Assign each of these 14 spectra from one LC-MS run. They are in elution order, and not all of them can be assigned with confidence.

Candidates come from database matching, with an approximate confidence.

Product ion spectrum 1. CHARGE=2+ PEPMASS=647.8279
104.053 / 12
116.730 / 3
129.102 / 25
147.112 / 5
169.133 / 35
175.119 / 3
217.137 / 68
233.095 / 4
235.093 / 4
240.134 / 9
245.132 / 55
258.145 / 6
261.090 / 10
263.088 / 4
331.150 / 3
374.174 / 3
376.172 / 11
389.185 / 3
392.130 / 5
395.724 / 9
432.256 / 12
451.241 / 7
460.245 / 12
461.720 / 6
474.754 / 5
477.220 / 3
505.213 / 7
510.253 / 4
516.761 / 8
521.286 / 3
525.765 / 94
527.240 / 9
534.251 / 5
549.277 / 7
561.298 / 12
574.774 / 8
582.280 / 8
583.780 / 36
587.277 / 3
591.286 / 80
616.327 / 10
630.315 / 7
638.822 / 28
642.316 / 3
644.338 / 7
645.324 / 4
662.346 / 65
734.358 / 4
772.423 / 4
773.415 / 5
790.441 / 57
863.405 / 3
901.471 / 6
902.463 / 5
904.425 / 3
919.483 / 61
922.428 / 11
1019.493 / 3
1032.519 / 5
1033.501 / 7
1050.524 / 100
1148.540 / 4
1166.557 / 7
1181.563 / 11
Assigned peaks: 1050.524 (y8), 525.765 (y8 2+), 591.286 (y9 2+), 217.137 (a2), 662.346 (y5), 919.483 (y7), 790.441 (y6), 245.132 (b2), 638.822 (prec-H2O 2+), 129.102 (y1-H2O), 460.245 (y7 2+), 432.256 (y3), 561.298 (y4), 104.053 (imm M), 1181.563 (y9), 376.172 (b3), 261.090 (ME internal), 395.724 (y6 2+), 582.280 (y9-H2O 2+), 516.761 (y8-H2O 2+), 574.774 (b9 2+), 451.241 (y7-H2O 2+), 644.338 (y5-H2O), 505.213 (b4), 1033.501 (y8-NH3), 901.471 (y7-H2O), 258.145 (y2-H2O), 773.415 (y6-NH3), 1032.519 (y8-H2O), 392.130 (MME internal), 147.112 (y1), 902.463 (y7-NH3), 233.095 (ME-CO internal), 235.093 (MM-CO internal), 263.088 (MM internal), 645.324 (y5-NH3), 510.253 (b8 2+), 1148.540 (b9), 734.358 (b6), 772.423 (y6-H2O), 389.185 (MEK internal), 477.220 (a4), 1019.493 (b8), 863.405 (b7)
Match: LMMEKTEREK - 0.99
Modified residues: none; Backbone bonds with an ion: 9 of 9; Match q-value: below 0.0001; Organism: Akkermansia muciniphila; Order not shown by the fragments: none

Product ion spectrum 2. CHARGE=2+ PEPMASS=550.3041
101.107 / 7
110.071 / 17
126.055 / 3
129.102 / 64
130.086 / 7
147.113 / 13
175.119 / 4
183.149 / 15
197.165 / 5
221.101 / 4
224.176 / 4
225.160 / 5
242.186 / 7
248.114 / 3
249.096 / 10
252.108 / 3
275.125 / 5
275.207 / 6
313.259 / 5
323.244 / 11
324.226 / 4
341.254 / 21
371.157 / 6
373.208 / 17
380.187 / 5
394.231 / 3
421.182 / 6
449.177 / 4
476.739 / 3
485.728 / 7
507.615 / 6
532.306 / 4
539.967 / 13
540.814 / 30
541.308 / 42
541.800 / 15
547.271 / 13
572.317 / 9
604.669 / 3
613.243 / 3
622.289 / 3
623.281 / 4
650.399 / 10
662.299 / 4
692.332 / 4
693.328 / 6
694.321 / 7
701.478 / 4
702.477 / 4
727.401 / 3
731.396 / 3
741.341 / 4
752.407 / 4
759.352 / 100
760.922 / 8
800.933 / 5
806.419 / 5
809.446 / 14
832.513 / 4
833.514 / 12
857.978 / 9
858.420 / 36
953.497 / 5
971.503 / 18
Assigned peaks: 759.352 (y7), 129.102 (y1-H2O), 858.420 (y8), 341.254 (b3), 971.503 (y9), 373.208 (y3), 147.113 (y1), 547.271 (y5), 323.244 (b3-H2O), 242.186 (b2), 101.107 (a1), 130.086 (y1-NH3), 313.259 (a3), 953.497 (b9), 225.160 (b2-NH3), 741.341 (y7-H2O), 224.176 (b2-H2O), 324.226 (b3-NH3), 662.299 (y6), 727.401 (b7), 613.243 (PDSSPE internal)
Match: KLVPDSSPEK - 0.99
Modified residues: none; Backbone bonds with an ion: 7 of 9; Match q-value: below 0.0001; Organism: Akkermansia muciniphila; Order not shown by the fragments: P8-E9

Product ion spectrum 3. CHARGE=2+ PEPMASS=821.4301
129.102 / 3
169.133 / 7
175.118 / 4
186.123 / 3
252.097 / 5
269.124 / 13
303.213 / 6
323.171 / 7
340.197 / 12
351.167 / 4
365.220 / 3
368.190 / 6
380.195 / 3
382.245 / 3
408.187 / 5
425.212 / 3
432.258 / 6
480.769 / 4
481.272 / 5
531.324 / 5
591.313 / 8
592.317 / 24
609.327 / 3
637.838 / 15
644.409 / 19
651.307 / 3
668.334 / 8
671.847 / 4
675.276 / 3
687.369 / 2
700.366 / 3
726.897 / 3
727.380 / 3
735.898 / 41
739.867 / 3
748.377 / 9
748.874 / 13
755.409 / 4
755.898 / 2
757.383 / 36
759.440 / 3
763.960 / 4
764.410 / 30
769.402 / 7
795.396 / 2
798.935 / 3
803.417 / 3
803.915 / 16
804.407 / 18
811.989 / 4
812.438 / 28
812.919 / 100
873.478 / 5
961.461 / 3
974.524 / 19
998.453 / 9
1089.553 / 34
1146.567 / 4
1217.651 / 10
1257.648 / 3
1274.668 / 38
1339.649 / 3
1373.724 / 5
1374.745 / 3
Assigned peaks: 812.919 (prec-NH3 2+), 735.898 (y13 2+), 1274.668 (y11), 1089.553 (y9), 764.410 (y14 2+), 974.524 (y8), 644.409 (y5), 637.838 (y11 2+), 748.874 (b14 2+ isotope), 269.124 (b3), 340.197 (a4), 1217.651 (y10), 748.377 (b14 2+), 998.453 (b10), 668.334 (b7), 368.190 (b4), 303.213 (y2), 432.258 (y3), 531.324 (y4), 252.097 (b3-NH3), 873.478 (y7), 408.187 (b5-NH3), 755.409 (y14-H2O 2+), 351.167 (b4-NH3), 759.440 (y6), 609.327 (y10 2+), 726.897 (y13-H2O 2+), 129.102 (y1-H2O), 186.123 (GK internal), 739.867 (b14-NH3 2+), 727.380 (y13-NH3 2+), 382.245 (PVGK internal), 651.307 (b7-NH3), 1257.648 (y11-NH3), 1339.649 (b13), 425.212 (b5), 687.369 (y12 2+), 755.898 (y14-NH3 2+)
Match: NGPVGKDTNDLVERK - 0.99
Modified residues: none; Backbone bonds with an ion: 14 of 14; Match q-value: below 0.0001; Organism: Akkermansia muciniphila; Order not shown by the fragments: none

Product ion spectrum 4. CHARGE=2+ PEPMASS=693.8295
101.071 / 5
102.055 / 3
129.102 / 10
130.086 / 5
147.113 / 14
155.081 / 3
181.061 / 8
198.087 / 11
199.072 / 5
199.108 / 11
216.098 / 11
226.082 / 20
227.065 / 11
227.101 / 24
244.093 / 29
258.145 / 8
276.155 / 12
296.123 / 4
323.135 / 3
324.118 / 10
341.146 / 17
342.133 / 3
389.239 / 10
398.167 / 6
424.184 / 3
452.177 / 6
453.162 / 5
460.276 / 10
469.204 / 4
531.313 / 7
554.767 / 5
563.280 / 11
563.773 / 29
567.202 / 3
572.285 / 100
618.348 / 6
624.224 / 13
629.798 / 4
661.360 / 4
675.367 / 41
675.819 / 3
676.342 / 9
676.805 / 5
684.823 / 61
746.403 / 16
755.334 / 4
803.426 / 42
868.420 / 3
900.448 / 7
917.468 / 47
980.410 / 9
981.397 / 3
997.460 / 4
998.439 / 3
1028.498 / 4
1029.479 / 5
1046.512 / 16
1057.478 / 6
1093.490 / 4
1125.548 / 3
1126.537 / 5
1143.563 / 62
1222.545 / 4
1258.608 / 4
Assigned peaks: 572.285 (y12 2+), 1143.563 (y12), 684.823 (prec-H2O 2+), 917.468 (y10), 803.426 (y9), 675.367 (y7), 244.093 (b2), 563.773 (y12-NH3 2+), 227.101 (PE internal), 226.082 (b2-H2O), 341.146 (b3), 746.403 (y8), 1046.512 (y11), 147.113 (y1), 624.224 (b6-NH3), 276.155 (y2), 216.098 (a2), 227.065 (b2-NH3), 199.108 (PE-CO internal), 563.280 (y12-H2O 2+), 324.118 (b3-NH3), 460.276 (y4), 389.239 (y3), 129.102 (y1-H2O), 980.410 (b11-H2O), 258.145 (y2-H2O), 531.313 (y5), 900.448 (y10-NH3), 618.348 (y6), 452.177 (b4-H2O), 398.167 (PENG internal), 1126.537 (y12-NH3), 130.086 (y1-NH3), 453.162 (b4-NH3), 101.071 (a1), 1029.479 (y11-NH3), 1093.490 (b12-H2O), 629.798 (y13 2+), 1028.498 (y11-H2O), 469.204 (PENGA internal), 102.055 (imm E), 567.202 (b5-NH3), 981.397 (b11-NH3), 1125.548 (y12-H2O), 342.133 (DPE internal), 323.135 (b3-H2O)
Match: QDPENGAGSAALEK - 0.99
Modified residues: none; Backbone bonds with an ion: 13 of 13; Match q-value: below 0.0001; Organism: Akkermansia muciniphila; Order not shown by the fragments: none

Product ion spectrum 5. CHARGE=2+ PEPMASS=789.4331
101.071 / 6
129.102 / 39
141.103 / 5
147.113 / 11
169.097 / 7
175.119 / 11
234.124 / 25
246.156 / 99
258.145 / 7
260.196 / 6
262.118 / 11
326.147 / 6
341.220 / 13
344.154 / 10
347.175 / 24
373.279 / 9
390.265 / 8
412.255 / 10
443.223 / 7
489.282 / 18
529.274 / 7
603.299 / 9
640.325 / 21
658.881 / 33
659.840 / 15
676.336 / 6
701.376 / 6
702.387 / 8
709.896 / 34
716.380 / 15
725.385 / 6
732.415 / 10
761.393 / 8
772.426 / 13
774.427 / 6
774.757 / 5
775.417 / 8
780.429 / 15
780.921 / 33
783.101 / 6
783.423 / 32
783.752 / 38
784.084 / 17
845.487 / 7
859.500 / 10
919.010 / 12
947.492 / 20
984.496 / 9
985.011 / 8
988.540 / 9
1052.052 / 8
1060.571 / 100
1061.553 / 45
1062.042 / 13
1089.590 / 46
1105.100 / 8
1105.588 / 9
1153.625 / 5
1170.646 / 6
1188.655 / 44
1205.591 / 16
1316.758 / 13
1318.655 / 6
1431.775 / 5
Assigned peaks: 1089.590 (y9), 1188.655 (y10), 129.102 (y1-H2O), 780.921 (prec-NH3 2+), 658.881 (y11 2+), 234.124 (a2), 489.282 (b4), 1205.591 (b10), 659.840 (b11 2+), 716.380 (b12 2+), 780.429 (prec-H2O 2+), 1316.758 (y11), 262.118 (b2), 147.113 (y1), 732.415 (y12 2+), 859.500 (y7), 988.540 (y8), 373.279 (y3), 603.299 (b10 2+), 1170.646 (y10-H2O), 260.196 (y2)
Match: NFKVTENRTDLLK - 0.99
Modified residues: none; Backbone bonds with an ion: 9 of 12; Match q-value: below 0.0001; Organism: Akkermansia muciniphila; Order not shown by the fragments: N7-D10

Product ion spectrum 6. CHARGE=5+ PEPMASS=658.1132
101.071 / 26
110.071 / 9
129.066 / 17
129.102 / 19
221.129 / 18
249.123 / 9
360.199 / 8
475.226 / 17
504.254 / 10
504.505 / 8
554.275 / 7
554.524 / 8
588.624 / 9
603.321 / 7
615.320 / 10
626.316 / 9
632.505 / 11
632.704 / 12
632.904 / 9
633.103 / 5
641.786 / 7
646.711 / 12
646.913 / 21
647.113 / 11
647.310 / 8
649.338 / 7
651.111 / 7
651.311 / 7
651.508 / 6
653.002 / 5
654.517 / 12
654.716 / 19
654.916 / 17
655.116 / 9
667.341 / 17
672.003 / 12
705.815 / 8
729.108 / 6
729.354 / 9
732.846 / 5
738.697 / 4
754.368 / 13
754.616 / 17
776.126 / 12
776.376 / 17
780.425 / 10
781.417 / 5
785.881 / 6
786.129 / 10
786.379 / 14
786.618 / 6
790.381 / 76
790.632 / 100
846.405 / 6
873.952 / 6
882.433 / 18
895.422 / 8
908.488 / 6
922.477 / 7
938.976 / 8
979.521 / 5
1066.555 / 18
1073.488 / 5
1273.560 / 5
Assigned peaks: 101.071 (a2), 646.913 (y30 5+ isotope), 654.716 (prec-NH3 5+), 882.433 (y16 2+), 475.226 (y4), 654.916 (prec-NH3 5+ isotope), 129.066 (b2), 786.379 (y7-NH3), 654.517 (prec-H2O 5+), 672.003 (y18 3+), 646.711 (y30 5+), 632.704 (y29 5+ isotope), 632.505 (y29 5+), 647.113 (y30 5+ 2nd isotope), 626.316 (y17 3+), 110.071 (imm H), 655.116 (prec-NH3 5+ 2nd isotope), 632.904 (y29 5+ 2nd isotope), 588.624 (y16 3+), 895.422 (b26 3+), 360.199 (y3), 938.976 (y17 2+), 705.815 (b14 2+), 647.310 (y30 5+ 3rd isotope), 603.321 (y5), 633.103 (y29 5+ 3rd isotope), 1273.560 (b13), 1073.488 (b11), 738.697 (y20 3+)
Match: GAGSTGRLEEDAEHISETERISASAEKDANR - 0.90
Modified residues: none; Backbone bonds with an ion: 9 of 30; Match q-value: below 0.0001; Organism: Akkermansia muciniphila; Order not shown by the fragments: G3-D11, A12-E13, S16-E26, A29-R31
Probably mixed in: TFSAQLGAGYATK (2+), giving 249.123 (b2), 667.341 (y7), 780.425 (y8), 908.488 (y9), 979.521 (y10), 1066.555 (y11)

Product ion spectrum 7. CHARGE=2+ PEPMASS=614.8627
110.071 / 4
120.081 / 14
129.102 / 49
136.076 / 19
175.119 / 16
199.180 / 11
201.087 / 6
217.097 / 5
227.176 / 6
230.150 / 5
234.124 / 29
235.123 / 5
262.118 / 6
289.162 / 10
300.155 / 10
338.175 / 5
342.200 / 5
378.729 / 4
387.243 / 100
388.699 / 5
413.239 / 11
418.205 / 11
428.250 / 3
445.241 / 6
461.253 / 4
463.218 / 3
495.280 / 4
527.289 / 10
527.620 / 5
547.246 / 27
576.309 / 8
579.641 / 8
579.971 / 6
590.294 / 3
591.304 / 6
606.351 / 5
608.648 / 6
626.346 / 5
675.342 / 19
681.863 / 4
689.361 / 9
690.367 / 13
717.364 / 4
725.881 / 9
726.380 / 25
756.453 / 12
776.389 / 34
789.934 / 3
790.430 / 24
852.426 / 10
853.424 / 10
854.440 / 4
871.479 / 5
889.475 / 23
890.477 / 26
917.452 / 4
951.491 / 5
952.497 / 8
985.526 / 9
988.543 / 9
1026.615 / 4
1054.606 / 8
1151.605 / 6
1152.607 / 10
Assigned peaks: 387.243 (y6 2+), 175.119 (y1), 120.081 (imm F), 756.453 (y6-NH3), 199.180 (a2), 985.526 (y8-NH3), 1054.606 (b9), 227.176 (b2), 606.351 (prec-NH3 2+), 871.479 (y7-NH3), 378.729 (y6-NH3 2+), 1026.615 (a9)
Match: LLNDPFRVVR - 0.90
Modified residues: none; Backbone bonds with an ion: 3 of 9; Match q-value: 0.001; Organism: Akkermansia muciniphila; Order not shown by the fragments: N3-D4, P5-V9
Probably mixed in: NFKAEVYVLTKEEGGR (3+), giving 262.118 (b2), 289.162 (y3), 418.205 (y4), 461.253 (b4), 547.246 (y5), 590.294 (b5), 675.342 (y6), 689.361 (b6), 776.389 (y7), 852.426 (b7), 889.475 (y8), 951.491 (b8), 988.543 (y9), 1151.605 (y10)

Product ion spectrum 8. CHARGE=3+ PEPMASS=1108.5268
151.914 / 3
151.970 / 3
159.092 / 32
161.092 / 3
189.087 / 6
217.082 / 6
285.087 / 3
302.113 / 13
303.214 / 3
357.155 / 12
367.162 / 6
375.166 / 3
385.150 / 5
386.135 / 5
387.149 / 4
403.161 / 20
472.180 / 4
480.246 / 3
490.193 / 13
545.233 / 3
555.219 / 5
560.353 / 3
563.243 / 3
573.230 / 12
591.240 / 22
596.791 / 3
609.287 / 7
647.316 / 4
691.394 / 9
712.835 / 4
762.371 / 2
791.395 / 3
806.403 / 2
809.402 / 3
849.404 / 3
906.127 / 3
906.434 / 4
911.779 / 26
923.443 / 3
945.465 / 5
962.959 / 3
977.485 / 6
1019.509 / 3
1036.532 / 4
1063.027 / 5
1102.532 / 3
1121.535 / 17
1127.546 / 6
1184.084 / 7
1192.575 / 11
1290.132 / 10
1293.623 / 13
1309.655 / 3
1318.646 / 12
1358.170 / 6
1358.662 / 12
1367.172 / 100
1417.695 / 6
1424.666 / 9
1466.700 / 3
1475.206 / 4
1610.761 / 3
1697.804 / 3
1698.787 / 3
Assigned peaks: 1367.172 (y27 2+), 159.092 (imm W), 591.240 (b5), 403.161 (TWD internal), 1121.535 (y11), 302.113 (WD internal), 490.193 (b4), 1293.623 (y13), 1318.646 (y26 2+), 573.230 (b5-H2O), 1358.662 (y27-NH3 2+), 357.155 (b3-H2O), 1192.575 (y12), 1290.132 (y25 2+), 691.394 (y6), 1424.666 (y14), 609.287 (PGPDLE internal), 1184.084 (y23 2+), 1417.695 (y28 2+), 189.087 (b2), 1127.546 (y22 2+), 1358.170 (y27-H2O 2+), 367.162 (PGPD internal), 977.485 (y9), 217.082 (DT internal), 385.150 (TWD-H2O internal), 1063.027 (y21 2+), 472.180 (b4-H2O), 1475.206 (y29 2+), 712.835 (y14 2+), 647.316 (y13 2+), 1697.804 (y17), 161.092 (a2), 303.214 (y2), 596.791 (y12 2+), 375.166 (b3), 480.246 (y9-H2O 2+), 1102.532 (prec-H2O 3+), 962.959 (y19 2+), 560.353 (y5), 1019.509 (y20 2+), 563.243 (a5), 1610.761 (y16), 849.404 (y17 2+), 1466.700 (y29-NH3 2+), 762.371 (y15 2+)
Match: STWDTPGPDLESLNLSSVMTAGSGNDMSAVRK - 0.99
Modified residues: none; Backbone bonds with an ion: 22 of 31; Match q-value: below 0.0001; Organism: Akkermansia muciniphila; Order not shown by the fragments: S1-T2, P8-D9, N14-L15, G22-S23, G24-D26, S28-V30, R31-K32

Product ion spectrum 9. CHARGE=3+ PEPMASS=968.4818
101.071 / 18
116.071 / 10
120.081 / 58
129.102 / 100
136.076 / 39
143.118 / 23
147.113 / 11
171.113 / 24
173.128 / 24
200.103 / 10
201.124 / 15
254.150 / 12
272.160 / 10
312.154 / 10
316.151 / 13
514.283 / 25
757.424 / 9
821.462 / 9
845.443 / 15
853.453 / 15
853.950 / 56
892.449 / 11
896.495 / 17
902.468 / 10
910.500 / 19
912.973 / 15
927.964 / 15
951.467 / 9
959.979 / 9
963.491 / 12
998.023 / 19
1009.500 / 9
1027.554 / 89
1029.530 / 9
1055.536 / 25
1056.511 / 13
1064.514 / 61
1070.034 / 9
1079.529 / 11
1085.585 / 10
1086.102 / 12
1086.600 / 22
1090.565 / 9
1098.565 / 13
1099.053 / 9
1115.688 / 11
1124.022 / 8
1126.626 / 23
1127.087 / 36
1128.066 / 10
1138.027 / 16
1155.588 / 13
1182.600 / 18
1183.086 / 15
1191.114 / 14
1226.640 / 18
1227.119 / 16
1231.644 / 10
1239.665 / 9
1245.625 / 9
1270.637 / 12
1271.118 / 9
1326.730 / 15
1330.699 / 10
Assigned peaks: 1027.554 (y9), 120.081 (imm F), 136.076 (imm Y), 1055.536 (y19 2+), 514.283 (y9 2+), 173.128 (a2), 1126.626 (y10), 998.023 (y18 2+), 101.071 (imm Q), 1227.119 (b23-H2O 2+), 201.124 (b2), 912.973 (y16 2+), 1326.730 (y12), 316.151 (DSL internal), 1155.588 (y21 2+), 1270.637 (y23 2+)
Match: LSYDDSLDGISYTFSIVPQALGKEER - 0.90
Modified residues: none; Backbone bonds with an ion: 9 of 25; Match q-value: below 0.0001; Organism: Akkermansia muciniphila; Order not shown by the fragments: L1-S2, S6-L7, G9-I10, S11-F14, S15-I16, P18-R26

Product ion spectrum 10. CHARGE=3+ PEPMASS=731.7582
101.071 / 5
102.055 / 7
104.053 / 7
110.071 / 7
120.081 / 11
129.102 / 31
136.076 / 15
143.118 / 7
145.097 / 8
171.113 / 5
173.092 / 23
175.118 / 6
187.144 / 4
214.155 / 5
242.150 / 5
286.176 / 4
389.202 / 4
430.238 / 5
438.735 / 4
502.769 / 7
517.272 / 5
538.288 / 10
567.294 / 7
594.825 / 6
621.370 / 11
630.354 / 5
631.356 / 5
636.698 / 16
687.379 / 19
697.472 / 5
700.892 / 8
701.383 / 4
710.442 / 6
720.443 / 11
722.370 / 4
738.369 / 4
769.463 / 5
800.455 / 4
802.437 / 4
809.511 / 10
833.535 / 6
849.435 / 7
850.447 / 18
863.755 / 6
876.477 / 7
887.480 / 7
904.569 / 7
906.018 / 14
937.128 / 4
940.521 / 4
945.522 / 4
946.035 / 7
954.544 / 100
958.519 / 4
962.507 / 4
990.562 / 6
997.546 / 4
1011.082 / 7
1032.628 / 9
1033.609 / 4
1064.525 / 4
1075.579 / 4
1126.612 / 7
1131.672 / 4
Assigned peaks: 954.544 (y17 2+), 173.092 (b2), 636.698 (y17 3+), 906.018 (y16 2+), 120.081 (imm F), 621.370 (y5), 720.443 (y6), 1032.628 (y9), 145.097 (a2), 1011.082 (y18 2+), 110.071 (imm H), 946.035 (y17-NH3 2+), 904.569 (y8), 175.118 (y1), 833.535 (y7), 101.071 (imm Q), 769.463 (y13 2+), 1131.672 (y10), 945.522 (y17-H2O 2+), 286.176 (b3)
Match: TALPSADRHLVQALVFSVLR - 0.99
Modified residues: none; Backbone bonds with an ion: 11 of 19; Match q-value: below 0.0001; Organism: Akkermansia muciniphila; Order not shown by the fragments: T1-A2, S5-D7, R8-L10, F16-L19
Probably mixed in: QLPASPPWEGVAASLGLSPSAR (3+), giving 242.150 (b2), 430.238 (y4), 517.272 (y5), 630.354 (y6), 687.379 (y7)

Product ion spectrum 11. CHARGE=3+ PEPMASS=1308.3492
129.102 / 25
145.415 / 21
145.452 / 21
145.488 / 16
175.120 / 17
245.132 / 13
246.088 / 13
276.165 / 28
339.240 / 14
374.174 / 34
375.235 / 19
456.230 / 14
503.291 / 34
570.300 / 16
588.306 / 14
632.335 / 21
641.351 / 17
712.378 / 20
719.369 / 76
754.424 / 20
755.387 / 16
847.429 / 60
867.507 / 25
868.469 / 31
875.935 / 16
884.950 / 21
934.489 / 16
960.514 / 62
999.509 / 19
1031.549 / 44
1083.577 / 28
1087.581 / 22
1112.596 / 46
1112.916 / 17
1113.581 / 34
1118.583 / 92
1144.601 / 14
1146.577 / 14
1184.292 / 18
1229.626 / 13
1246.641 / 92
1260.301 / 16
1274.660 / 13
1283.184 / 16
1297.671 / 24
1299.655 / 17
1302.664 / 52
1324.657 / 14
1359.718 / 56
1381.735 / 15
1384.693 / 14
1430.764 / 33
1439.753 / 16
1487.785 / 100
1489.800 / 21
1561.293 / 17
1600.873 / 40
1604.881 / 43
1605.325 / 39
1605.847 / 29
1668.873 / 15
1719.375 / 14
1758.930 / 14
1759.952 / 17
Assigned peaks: 1246.641 (b22 2+), 1302.664 (prec-NH3 3+), 374.174 (b3), 129.102 (y1-H2O), 570.300 (b5-H2O), 875.935 (b15 2+), 1381.735 (y25 2+), 588.306 (b5), 245.132 (b2)
Match: MLELTKSNEDYLEAIGLLSEKNGTAQVRDIAEMLK - 0.60

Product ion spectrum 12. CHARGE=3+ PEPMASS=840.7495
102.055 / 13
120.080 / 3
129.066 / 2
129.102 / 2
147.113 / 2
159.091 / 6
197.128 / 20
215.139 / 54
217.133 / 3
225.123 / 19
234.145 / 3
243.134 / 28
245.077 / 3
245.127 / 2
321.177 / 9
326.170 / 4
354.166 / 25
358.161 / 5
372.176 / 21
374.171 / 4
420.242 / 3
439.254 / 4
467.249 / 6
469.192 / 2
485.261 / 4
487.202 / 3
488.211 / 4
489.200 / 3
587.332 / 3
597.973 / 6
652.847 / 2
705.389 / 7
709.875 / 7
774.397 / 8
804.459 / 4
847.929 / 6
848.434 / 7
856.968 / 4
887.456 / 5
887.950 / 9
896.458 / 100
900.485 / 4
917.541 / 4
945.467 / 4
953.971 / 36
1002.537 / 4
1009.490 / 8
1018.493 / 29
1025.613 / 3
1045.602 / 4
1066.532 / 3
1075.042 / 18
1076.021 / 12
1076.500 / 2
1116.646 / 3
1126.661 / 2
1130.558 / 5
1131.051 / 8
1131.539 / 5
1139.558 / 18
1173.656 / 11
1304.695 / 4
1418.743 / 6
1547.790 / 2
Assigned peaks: 896.458 (y16 2+), 215.139 (a2), 953.971 (y17 2+), 1018.493 (y18 2+), 243.134 (b2), 354.166 (b3-H2O), 372.176 (b3), 225.123 (b2-H2O), 1075.042 (y19 2+), 1139.558 (y20 2+), 102.055 (a1), 1173.656 (y11), 321.177 (y3), 887.950 (y16-NH3 2+), 774.397 (y14 2+), 1009.490 (y18-H2O 2+), 1131.051 (y20-NH3 2+), 709.875 (y13 2+), 705.389 (y6), 848.434 (y15 2+ isotope), 467.249 (b4-H2O), 1418.743 (y13), 847.929 (y15 2+), 1130.558 (y20-H2O 2+), 358.161 (LED internal), 887.456 (y16-H2O 2+), 1045.602 (y9), 804.459 (y7), 1304.695 (y12), 374.171 (PFE internal), 917.541 (y8), 488.211 (PFEN internal), 485.261 (b4), 245.077 (ED internal), 234.145 (y2), 487.202 (ELED internal), 217.133 (PF-CO internal), 120.080 (imm F), 1116.646 (y10), 489.200 (EDPF internal), 587.332 (y11 2+), 420.242 (y4), 1547.790 (y14), 245.127 (PF internal), 129.066 (GA internal), 129.102 (y1-H2O), 652.847 (y12 2+), 147.113 (y1)
Match: EIELEDPFENMGAQLVREVSSK - 0.99
Modified residues: none; Backbone bonds with an ion: 19 of 21; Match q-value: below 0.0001; Organism: Akkermansia muciniphila; Order not shown by the fragments: E1-I2, R17-E18

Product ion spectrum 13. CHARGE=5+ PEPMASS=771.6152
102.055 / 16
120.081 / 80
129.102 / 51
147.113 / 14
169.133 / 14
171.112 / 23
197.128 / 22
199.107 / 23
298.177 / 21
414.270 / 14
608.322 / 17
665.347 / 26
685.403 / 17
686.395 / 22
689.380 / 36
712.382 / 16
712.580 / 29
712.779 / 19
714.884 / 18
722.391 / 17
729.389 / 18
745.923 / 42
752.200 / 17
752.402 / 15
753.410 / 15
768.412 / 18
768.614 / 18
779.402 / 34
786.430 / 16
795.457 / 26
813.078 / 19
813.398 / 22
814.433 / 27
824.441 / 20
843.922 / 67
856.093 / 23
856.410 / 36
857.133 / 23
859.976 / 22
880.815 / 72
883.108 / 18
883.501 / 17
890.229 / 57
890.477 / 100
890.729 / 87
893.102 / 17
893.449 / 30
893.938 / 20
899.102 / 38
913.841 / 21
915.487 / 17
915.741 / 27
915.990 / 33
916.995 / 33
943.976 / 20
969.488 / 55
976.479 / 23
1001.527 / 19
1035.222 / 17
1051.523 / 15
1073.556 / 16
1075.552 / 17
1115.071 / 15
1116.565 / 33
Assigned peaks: 120.081 (imm F), 843.922 (y16 2+), 969.488 (b10), 129.102 (y1-H2O), 779.402 (y15 2+), 1116.565 (b11), 893.449 (y17 2+), 814.433 (y8), 665.347 (y13 2+), 197.128 (b2), 298.177 (b3), 943.976 (y18 2+), 714.884 (y14 2+), 608.322 (y12 2+), 1073.556 (y10), 102.055 (imm E), 753.410 (b8), 414.270 (y4), 169.133 (a2), 147.113 (y1)
Match: VPTPTGSLTDFVAVLKKNVTVEEVNAAMKEAAEGPLK - 0.90
Modified residues: none; Backbone bonds with an ion: 16 of 36; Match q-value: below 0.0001; Organism: Akkermansia muciniphila; Order not shown by the fragments: V1-P2, P4-L8, T9-D10, V12-V19, M28-K29, E30-E33, G34-L36

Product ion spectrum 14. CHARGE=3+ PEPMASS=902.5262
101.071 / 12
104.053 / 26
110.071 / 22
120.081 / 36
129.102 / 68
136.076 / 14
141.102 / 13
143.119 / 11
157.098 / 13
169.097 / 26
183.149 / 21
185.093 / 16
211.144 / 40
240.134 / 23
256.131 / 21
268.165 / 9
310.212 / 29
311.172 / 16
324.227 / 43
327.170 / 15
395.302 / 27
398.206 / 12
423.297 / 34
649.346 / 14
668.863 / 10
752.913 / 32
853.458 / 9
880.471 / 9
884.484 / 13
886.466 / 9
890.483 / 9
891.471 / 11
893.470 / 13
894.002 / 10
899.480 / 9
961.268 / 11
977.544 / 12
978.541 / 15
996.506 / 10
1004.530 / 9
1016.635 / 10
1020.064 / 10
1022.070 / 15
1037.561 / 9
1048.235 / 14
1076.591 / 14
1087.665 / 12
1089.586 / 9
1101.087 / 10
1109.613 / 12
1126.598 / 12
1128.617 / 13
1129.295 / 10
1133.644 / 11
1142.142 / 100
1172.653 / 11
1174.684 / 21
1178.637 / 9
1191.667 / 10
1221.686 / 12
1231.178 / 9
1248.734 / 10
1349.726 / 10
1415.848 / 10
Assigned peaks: 1142.142 (y20 2+), 324.227 (b3), 211.144 (b2), 120.081 (imm F), 423.297 (b4), 310.212 (PLV internal), 395.302 (a4), 1174.684 (y10), 183.149 (a2), 1087.665 (y9), 101.071 (imm Q), 1133.644 (y20-NH3 2+), 1415.848 (y12), 1191.667 (y21 2+), 1016.635 (y8), 1231.178 (b22 2+)
Match: LPLVPLAEEKEAQLSALLQRFNIL - 0.90
Modified residues: none; Backbone bonds with an ion: 8 of 23; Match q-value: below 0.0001; Organism: Akkermansia muciniphila; Order not shown by the fragments: L1-P2, P5-A12, Q13-L14, L17-N22

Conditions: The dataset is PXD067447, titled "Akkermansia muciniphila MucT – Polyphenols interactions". The sample was prepared from Akkermansia muciniphila ATCC BAA-835. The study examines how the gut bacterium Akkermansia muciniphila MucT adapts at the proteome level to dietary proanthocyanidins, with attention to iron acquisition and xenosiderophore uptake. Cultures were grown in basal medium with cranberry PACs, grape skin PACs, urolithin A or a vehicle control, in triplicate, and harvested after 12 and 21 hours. The sample: strain: MucT (ATCC BAA-835); material: cells; medium: basal medium; treatment: vehicle control; time: 21 h. Protease: trypsin. Fragmentation: HCD; instrument: Orbitrap Exploris 480.